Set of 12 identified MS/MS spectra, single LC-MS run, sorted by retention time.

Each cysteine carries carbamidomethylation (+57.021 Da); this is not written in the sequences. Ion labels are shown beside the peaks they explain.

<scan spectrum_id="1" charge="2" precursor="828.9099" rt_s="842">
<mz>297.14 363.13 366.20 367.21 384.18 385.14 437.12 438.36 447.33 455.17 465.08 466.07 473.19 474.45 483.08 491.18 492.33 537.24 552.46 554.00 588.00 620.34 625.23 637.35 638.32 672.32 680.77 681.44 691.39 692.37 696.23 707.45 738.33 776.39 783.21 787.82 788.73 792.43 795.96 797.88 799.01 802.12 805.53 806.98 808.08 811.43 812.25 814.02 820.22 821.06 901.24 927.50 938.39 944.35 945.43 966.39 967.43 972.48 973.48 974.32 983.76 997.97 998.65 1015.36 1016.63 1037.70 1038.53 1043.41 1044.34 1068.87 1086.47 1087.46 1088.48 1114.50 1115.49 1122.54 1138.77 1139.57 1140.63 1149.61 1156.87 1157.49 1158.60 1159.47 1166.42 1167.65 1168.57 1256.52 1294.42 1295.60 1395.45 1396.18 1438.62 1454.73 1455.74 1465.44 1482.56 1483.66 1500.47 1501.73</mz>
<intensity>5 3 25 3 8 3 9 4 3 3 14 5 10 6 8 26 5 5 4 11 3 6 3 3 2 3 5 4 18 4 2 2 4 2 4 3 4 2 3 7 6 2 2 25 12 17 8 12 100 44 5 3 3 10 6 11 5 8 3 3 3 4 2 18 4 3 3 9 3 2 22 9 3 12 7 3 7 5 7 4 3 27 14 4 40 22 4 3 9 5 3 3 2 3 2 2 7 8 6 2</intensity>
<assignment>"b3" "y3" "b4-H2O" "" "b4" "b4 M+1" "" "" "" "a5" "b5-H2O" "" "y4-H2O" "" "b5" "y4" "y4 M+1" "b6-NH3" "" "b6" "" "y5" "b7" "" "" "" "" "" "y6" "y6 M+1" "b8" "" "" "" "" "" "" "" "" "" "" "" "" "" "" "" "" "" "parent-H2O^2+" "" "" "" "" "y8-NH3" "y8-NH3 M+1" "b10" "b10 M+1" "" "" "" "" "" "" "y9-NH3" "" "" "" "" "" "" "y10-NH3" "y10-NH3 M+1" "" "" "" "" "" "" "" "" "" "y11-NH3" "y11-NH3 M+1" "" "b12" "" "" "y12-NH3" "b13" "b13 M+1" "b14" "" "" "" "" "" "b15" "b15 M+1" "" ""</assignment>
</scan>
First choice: [-17.0265]-QANSVAAANRAEQTSR, probability 0.99
Chemical formula: C65H109N25O26; Precursor error: +4.6 ppm; Organism: Lactiplantibacillus plantarum; Precursor neutral mass: 1655.805 Da

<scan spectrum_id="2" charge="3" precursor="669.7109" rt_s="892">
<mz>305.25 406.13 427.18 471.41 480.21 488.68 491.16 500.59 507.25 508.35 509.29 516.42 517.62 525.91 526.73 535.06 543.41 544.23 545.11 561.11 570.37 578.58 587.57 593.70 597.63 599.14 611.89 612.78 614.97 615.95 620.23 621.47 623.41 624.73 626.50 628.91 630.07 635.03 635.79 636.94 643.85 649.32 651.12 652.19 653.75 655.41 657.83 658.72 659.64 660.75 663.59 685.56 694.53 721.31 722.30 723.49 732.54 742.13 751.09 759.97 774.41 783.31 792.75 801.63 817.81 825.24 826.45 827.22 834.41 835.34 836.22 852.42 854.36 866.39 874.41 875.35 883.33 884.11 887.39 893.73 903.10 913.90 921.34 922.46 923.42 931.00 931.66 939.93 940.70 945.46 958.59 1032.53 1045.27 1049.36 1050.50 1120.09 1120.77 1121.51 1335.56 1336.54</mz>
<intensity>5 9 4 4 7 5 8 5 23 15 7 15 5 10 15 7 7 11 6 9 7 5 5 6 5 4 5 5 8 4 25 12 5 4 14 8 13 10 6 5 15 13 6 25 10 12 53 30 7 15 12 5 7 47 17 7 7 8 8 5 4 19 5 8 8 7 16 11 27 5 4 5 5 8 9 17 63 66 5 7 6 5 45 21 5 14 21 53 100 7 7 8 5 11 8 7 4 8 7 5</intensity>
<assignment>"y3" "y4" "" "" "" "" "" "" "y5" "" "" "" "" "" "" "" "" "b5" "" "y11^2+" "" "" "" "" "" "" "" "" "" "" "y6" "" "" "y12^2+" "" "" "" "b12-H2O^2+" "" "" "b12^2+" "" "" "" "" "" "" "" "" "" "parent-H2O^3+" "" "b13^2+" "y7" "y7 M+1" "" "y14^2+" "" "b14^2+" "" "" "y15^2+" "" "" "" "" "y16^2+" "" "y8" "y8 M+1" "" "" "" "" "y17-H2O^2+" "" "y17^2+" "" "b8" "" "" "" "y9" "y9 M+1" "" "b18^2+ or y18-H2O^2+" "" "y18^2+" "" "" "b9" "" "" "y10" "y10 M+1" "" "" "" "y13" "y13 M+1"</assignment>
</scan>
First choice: KINSTKSQAQSLTITTTGK, probability 0.99
Chemical formula: C84H151N25O31; Precursor error: +5.0 ppm; Organism: Lactiplantibacillus plantarum; Precursor neutral mass: 2006.111 Da

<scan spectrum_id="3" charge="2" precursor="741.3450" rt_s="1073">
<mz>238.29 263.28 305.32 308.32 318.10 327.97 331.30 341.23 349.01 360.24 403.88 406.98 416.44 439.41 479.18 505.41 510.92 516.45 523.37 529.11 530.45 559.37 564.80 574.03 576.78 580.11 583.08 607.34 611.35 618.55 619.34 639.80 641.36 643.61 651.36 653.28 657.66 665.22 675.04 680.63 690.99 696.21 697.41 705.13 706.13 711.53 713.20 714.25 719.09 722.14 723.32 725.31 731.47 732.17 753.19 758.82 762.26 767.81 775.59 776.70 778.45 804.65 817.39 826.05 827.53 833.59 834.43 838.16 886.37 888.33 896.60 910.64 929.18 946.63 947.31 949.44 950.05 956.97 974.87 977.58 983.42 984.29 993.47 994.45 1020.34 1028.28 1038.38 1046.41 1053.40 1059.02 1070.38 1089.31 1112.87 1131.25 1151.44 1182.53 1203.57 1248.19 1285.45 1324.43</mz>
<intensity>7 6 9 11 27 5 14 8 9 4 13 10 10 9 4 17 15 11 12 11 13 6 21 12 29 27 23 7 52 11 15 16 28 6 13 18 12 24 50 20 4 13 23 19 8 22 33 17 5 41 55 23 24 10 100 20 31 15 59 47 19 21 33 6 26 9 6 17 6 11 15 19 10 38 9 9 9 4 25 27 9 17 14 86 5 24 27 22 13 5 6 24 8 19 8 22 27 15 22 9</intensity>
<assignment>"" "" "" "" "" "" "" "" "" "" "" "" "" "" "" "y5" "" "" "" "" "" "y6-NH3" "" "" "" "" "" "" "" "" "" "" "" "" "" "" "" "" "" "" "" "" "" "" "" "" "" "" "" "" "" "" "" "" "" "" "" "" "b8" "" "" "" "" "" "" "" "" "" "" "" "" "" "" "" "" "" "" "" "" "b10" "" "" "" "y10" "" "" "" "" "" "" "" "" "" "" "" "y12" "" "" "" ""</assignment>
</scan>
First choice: EAVSTGDDMATAVSK, probability 0.98
Chemical formula: C59H100N16O26S; Precursor error: +2.6 ppm; Organism: Lactiplantibacillus plantarum; Precursor neutral mass: 1480.675 Da

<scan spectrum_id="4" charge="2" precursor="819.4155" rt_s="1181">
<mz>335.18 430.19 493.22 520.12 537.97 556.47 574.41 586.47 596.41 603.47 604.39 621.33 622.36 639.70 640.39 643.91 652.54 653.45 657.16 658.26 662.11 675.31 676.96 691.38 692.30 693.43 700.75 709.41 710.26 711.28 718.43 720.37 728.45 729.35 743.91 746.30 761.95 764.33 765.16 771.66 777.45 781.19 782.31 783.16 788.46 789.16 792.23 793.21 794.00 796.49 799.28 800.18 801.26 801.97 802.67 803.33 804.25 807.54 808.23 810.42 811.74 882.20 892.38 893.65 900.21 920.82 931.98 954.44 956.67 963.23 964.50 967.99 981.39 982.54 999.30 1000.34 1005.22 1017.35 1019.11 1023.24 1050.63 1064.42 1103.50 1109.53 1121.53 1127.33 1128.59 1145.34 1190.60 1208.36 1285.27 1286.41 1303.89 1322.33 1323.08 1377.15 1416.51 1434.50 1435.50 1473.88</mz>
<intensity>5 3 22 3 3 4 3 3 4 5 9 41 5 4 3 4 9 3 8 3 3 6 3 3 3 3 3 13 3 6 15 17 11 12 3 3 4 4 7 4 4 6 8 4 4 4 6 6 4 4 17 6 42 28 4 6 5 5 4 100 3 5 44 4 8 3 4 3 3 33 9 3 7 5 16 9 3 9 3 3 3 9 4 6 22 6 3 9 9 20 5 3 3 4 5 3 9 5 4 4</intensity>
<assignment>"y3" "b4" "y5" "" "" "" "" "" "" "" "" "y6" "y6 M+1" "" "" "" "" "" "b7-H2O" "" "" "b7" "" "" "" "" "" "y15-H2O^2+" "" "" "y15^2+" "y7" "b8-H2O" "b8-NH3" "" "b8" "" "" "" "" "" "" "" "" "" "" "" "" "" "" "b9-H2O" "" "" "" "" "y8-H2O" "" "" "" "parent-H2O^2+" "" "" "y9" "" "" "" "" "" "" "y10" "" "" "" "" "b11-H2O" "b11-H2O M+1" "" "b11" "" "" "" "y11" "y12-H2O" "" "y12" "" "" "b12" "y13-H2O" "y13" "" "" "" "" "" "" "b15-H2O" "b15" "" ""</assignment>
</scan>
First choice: TTLNSGTAATVQGTMGK, probability 0.99
Chemical formula: C66H116N20O26S; Precursor error: +4.5 ppm; Organism: Lactiplantibacillus plantarum; Precursor neutral mass: 1636.816 Da

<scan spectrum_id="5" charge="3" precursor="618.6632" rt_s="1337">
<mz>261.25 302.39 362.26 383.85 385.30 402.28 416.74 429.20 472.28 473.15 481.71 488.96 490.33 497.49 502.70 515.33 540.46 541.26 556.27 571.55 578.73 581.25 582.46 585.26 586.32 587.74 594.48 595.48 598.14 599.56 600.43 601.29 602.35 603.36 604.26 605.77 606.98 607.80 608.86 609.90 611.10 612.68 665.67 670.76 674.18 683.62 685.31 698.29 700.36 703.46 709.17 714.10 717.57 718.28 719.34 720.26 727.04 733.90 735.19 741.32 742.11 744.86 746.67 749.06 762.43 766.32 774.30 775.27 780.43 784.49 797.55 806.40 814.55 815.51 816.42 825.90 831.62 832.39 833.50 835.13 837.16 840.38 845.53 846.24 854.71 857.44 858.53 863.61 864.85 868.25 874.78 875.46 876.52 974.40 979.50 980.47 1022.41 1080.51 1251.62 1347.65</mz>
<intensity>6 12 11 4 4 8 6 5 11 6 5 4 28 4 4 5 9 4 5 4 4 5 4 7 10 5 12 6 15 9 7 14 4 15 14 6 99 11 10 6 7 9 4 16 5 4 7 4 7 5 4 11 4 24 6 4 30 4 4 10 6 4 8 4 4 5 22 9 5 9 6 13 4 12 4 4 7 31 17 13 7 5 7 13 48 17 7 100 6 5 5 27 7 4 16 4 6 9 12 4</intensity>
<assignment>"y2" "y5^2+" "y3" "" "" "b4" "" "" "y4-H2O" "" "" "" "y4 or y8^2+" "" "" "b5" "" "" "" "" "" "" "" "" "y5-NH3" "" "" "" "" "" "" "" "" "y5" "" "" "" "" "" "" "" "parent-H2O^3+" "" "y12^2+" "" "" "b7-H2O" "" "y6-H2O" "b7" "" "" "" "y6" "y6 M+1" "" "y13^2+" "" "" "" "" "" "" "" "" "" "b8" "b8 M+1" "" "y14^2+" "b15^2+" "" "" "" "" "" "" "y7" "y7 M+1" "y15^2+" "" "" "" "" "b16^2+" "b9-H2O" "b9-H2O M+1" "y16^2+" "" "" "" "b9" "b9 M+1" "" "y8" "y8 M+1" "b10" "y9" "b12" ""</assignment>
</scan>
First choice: KGTDLTSATFNDIKTNK, probability 0.99
Chemical formula: C79H132N22O29; Precursor error: +7.9 ppm; Organism: Lactiplantibacillus plantarum; Precursor neutral mass: 1852.968 Da

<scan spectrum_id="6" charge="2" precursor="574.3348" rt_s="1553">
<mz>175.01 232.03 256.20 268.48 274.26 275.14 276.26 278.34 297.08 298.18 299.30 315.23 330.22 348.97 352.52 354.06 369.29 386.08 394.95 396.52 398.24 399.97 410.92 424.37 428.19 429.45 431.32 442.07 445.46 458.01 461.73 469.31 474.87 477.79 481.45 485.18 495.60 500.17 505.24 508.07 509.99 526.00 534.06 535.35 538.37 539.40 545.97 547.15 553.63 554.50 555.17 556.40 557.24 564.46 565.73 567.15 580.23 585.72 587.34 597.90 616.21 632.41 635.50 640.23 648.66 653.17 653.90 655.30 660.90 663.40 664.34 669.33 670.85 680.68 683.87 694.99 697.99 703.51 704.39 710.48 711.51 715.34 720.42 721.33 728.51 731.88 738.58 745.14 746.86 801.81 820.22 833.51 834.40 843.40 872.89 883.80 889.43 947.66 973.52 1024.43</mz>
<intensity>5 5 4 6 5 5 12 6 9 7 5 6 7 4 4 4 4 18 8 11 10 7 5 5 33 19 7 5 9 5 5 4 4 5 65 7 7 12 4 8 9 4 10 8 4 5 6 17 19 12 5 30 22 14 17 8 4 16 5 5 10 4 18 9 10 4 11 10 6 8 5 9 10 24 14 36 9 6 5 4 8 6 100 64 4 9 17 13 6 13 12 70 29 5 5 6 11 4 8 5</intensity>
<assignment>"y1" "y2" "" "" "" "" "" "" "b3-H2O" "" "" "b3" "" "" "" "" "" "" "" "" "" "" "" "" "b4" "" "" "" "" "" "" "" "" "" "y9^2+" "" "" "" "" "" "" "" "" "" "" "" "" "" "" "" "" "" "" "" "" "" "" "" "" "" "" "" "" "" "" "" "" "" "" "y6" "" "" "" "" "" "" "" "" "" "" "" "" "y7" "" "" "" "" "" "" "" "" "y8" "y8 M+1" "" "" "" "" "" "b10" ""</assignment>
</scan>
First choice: SVKIGINGFGR, probability 0.99
Chemical formula: C51H86N16O14; Precursor error: +3.6 ppm; Organism: Lactiplantibacillus plantarum; Precursor neutral mass: 1146.655 Da

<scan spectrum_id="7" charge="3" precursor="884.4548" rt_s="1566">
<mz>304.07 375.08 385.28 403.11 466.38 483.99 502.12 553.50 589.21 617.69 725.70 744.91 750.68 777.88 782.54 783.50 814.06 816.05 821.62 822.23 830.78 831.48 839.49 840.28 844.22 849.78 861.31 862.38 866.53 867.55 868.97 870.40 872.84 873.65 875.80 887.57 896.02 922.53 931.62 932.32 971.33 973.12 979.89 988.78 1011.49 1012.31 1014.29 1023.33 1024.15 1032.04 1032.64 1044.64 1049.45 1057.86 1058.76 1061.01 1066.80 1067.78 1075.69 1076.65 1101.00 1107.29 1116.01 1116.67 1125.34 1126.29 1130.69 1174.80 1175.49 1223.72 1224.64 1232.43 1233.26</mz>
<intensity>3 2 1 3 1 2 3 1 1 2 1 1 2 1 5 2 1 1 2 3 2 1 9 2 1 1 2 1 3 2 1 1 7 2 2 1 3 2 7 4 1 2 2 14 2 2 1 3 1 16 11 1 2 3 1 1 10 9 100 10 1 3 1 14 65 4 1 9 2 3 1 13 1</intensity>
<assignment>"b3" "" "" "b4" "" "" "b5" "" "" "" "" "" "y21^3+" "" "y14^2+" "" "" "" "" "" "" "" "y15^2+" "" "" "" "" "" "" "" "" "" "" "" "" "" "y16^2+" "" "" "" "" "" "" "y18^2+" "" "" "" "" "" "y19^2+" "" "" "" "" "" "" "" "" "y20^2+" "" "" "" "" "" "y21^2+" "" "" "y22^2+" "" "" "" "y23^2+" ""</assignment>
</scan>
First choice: STDVVSSNALNNTNEGLYRLGKNGK, probability 0.99
Chemical formula: C110H183N35O41; Precursor error: +4.3 ppm; Organism: Lactiplantibacillus plantarum; Precursor neutral mass: 2650.343 Da

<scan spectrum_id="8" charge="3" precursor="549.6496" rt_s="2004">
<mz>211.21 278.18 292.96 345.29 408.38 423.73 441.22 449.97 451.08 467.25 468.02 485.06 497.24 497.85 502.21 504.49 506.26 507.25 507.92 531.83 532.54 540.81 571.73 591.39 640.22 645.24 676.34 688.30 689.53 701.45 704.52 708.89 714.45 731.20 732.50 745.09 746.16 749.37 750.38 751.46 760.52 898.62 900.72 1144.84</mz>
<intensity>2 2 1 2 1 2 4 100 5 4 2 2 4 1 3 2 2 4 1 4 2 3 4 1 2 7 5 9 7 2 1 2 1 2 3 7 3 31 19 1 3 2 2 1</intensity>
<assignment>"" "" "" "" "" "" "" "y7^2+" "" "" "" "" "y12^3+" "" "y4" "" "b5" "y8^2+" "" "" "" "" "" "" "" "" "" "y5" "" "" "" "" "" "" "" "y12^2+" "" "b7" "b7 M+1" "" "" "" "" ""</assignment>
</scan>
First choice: SASLFKDPLWKNIK, probability 0.99
Chemical formula: C78H123N19O20; Precursor error: +4.7 ppm; Organism: Lactiplantibacillus plantarum; Precursor neutral mass: 1645.927 Da

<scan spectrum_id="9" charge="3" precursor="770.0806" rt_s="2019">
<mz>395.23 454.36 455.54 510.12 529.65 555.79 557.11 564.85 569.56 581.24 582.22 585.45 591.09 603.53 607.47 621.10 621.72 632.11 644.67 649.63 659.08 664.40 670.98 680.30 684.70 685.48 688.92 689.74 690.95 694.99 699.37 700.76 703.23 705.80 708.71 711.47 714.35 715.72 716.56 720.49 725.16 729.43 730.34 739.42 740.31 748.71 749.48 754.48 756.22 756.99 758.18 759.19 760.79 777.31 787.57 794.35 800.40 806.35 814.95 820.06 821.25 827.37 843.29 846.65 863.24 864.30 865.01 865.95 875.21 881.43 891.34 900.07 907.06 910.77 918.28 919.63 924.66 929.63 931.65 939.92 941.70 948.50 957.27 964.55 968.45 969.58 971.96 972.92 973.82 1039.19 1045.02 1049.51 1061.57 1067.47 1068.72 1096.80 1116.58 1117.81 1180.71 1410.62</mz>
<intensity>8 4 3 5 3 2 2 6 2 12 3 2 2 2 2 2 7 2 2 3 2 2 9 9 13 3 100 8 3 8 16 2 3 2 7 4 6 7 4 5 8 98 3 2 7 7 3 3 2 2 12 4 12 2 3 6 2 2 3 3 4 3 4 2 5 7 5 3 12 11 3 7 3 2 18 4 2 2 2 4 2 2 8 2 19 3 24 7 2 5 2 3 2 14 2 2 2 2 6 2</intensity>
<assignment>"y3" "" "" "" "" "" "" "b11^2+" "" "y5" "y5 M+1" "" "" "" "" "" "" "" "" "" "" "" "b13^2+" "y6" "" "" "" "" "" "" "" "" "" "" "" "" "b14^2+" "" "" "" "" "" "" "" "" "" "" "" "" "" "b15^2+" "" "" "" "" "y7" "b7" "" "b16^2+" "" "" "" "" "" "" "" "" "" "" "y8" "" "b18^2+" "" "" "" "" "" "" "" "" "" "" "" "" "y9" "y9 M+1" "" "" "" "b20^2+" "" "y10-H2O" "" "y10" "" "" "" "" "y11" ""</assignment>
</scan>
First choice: SLKDLKDGATVLVSSNVADYGR, probability 0.99
Chemical formula: C99H166N28O35; Precursor error: +5.6 ppm; Organism: Lactiplantibacillus plantarum; Precursor neutral mass: 2307.220 Da

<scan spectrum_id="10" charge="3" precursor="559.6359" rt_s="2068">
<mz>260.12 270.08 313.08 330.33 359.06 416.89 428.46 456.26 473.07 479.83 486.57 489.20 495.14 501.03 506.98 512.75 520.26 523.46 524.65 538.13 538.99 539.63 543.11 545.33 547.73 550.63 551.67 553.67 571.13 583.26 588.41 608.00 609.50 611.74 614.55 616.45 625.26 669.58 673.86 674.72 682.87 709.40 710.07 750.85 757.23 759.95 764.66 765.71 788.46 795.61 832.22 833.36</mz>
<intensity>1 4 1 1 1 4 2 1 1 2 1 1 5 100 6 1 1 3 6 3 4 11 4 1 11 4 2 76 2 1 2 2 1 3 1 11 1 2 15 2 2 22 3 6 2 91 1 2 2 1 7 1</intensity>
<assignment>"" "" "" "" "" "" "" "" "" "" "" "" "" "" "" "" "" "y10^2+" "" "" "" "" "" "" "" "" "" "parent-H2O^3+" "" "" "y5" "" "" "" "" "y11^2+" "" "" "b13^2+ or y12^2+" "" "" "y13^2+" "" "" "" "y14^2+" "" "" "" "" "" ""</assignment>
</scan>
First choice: SATADWSAVSLEKLAK, probability 0.99
Chemical formula: C74H121N19O25; Precursor error: +4.6 ppm; Organism: Lactiplantibacillus plantarum; Precursor neutral mass: 1675.886 Da

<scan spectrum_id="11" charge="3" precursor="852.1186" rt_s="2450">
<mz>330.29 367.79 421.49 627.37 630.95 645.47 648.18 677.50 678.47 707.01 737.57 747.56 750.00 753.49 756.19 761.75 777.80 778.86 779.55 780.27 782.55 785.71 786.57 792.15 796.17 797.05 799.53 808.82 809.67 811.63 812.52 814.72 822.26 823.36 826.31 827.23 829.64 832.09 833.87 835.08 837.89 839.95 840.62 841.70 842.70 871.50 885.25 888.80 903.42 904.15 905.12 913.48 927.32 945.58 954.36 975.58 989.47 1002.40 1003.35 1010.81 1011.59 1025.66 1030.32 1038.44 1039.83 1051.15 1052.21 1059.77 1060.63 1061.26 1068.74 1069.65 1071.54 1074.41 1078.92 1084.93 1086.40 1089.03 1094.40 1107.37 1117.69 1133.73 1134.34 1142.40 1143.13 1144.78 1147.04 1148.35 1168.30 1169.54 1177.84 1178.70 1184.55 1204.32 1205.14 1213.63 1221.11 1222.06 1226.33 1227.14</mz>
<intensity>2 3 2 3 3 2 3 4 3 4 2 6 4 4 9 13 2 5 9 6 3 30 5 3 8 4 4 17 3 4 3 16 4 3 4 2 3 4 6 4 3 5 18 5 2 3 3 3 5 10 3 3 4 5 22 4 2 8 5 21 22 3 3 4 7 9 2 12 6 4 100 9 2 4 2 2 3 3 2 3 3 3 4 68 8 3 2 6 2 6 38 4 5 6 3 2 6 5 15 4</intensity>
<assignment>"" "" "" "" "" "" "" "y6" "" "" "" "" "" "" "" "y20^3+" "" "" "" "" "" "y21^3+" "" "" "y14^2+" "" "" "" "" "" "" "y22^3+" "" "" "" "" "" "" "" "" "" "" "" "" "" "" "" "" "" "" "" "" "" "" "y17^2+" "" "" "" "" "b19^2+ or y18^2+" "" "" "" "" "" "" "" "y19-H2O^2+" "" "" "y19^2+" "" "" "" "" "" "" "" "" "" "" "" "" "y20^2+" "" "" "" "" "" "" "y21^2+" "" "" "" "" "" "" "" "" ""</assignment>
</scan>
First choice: LSAFDNTNTSYSSKFLTAAFKLK, probability 0.99
Chemical formula: C117H180N28O36; Precursor error: +8.8 ppm; Organism: Lactiplantibacillus plantarum; Precursor neutral mass: 2553.334 Da

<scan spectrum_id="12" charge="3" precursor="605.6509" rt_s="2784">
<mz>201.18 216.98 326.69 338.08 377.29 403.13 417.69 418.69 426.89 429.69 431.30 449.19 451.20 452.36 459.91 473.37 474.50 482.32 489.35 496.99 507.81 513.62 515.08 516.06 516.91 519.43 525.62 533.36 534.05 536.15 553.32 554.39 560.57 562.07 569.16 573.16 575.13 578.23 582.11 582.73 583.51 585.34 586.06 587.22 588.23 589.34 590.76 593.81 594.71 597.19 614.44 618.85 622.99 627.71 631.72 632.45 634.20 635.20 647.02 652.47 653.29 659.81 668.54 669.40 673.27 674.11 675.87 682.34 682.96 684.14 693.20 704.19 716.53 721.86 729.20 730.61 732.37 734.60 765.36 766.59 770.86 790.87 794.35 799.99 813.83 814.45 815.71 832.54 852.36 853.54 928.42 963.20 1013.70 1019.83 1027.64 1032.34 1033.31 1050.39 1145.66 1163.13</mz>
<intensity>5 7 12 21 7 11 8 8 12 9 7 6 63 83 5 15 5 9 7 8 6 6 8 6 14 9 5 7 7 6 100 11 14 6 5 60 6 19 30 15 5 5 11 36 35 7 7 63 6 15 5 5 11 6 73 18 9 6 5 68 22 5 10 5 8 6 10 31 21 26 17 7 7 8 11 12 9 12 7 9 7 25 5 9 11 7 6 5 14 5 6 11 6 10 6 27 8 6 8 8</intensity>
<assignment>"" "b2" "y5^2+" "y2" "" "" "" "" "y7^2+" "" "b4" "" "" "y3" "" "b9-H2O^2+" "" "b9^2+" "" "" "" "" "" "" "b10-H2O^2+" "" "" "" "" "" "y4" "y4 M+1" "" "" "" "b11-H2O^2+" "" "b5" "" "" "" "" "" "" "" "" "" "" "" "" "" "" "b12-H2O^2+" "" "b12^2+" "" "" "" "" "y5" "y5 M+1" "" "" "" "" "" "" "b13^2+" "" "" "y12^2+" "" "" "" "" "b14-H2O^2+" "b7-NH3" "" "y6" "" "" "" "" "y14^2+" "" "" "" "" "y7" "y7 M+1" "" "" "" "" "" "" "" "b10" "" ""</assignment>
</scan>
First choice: TDLTFGNLTSIVTNYR, probability 0.99
Chemical formula: C80H127N21O27; Precursor error: +5.4 ppm; Organism: Lactiplantibacillus plantarum; Precursor neutral mass: 1813.931 Da

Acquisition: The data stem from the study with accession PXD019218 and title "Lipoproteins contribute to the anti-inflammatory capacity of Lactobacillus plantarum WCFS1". Sample source (organism): Lactiplantibacillus plantarum WCFS1. The sample: strain: WCFS1; material: culture supernatant proteins; medium: chemically defined medium; extract: TCA precipitation, SDS-PAGE gel slices; genotype: lgt deletion mutant; fraction: gel slice 5. Peptides were generated by digestion with trypsin. The instrument was LTQ Orbitrap, and the fragmentation method was CID. MS2 resolution: low (0.5 m/z tolerance).